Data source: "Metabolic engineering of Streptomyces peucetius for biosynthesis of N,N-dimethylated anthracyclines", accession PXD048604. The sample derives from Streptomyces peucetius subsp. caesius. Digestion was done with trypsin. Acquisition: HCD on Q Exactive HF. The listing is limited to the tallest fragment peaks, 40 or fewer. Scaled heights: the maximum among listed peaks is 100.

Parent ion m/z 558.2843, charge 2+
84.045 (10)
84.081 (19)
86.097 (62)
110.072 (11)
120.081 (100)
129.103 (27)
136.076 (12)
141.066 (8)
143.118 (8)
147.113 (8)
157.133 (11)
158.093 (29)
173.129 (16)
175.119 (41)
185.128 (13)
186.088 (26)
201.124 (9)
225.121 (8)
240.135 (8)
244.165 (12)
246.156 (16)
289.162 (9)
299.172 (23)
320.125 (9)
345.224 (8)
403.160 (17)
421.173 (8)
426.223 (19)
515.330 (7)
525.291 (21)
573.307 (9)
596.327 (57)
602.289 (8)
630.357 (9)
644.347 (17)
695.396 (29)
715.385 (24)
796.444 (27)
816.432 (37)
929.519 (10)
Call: N[Deamidated]GFTVAVHNR
Chance of being right: 98%
Molecular formula: C48H74N16O15; Monoisotopic mass: 1114.5520 Da; Precursor mass error: +1.9 ppm; Explained intensity: 50%; Backbone bonds with an ion: 7 of 9; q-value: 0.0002; Order not fixed by the main ion series: N1-F3
Annotated peaks:
175.12 y1
289.16 y2
426.22 y3
525.29 y4
596.33 y5
695.40 y6
796.44 y7
320.13 b3
421.17 b4
158.09 y1-NH3
403.16 b4-H2O
173.13 internal-TV-CO
201.12 internal-TV
110.07 imm H
120.08 imm F